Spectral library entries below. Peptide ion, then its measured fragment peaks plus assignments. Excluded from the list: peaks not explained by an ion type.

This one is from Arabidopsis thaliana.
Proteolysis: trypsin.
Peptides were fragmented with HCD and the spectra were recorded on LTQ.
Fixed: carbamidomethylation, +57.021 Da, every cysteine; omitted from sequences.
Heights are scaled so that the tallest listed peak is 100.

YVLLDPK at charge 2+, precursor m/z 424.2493
129.102 3 y1-H2O
130.086 2 y1-NH3
136.076 3 imm Y
147.113 4 y1
263.138 100 b2
341.181 4 y3-H2O
359.195 2 y3
454.264 7 y4-H2O
472.274 2 y4
567.348 6 y5-H2O
585.364 1 y5
Assignment confidence: probable, 90%